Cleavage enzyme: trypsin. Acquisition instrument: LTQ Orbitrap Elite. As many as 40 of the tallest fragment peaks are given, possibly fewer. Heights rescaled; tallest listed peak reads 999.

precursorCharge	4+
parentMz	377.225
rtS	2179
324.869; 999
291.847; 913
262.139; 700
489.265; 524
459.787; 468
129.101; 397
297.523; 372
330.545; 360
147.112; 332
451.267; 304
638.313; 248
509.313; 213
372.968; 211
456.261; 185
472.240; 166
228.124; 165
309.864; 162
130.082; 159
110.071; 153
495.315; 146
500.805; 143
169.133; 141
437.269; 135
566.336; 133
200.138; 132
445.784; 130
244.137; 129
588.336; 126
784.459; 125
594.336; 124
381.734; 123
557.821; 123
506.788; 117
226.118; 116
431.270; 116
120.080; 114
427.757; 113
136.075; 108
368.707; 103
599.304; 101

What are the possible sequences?
KNTLHKPVVNIDK (confident)

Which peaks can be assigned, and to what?
y1 147.112
y2 262.139
y4 489.265
y5 588.336
y7 784.459
b5 594.336
b8^2 459.787
b9^2 509.313
b10^2 566.336
y1-H2O 129.101
y4-NH3 472.240
b2-NH3 226.118
b8-NH3^2 451.267
b9-NH3^2 500.805
b10-NH3^2 557.821
precursor-NH3^4 372.968
imm H 110.071

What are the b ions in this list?
b5, b8, b9 and b10.

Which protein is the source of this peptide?
Large ribosomal subunit protein uL15/eL18 domain-containing protein (POCTA_138.1.T0210157, A0A8S1UNM9, Paramecium octaurelia), residues 65 to 77; it is shared, with other genes numbering 4.

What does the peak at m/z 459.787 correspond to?
The ion b8^2 gives the peak at m/z 459.787; it corresponds to the first 8 residues (KNTLHKPV), charge 2+.